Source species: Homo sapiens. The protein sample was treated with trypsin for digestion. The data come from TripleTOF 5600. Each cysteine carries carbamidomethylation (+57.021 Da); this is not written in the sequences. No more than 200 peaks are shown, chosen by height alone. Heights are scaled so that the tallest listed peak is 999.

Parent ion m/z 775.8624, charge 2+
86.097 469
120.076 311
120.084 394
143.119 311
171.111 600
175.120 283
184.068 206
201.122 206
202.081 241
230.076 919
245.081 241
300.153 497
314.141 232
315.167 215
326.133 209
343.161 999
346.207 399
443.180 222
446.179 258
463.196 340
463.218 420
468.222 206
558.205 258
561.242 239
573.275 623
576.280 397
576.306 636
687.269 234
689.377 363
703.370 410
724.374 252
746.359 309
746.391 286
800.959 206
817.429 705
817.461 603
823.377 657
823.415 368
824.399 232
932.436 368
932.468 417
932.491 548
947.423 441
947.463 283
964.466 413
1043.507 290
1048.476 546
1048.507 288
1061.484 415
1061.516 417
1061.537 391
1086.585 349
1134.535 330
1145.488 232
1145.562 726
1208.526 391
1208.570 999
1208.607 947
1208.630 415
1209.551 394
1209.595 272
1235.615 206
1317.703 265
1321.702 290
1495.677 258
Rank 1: NDIFEDAGILCQR (prob. 99%)
PTMs: only the fixed ones
Formula: C65H103N19O23S
Mass error: -6.0 ppm
Explained intensity: 29%
Cleavages seen: 9 of 12
Source protein: Exocyst complex component 5 (EXOC5, O00471)
Protein's organism: Homo sapiens
Precursor neutral mass: 1549.710 Da
What each peak is: 86.097 imm(L/I), 175.120 y1, 202.081 a2, 230.076 b2, 315.167 a3, 326.133 b3-NH3, 343.161 b3, 446.179 y3-NH3, 576.280 y4, 689.377 y5, 746.391 y6, 817.429 y7, 932.468 y8, 1043.507 y9-H2O, 1061.516 y9, 1208.570 y10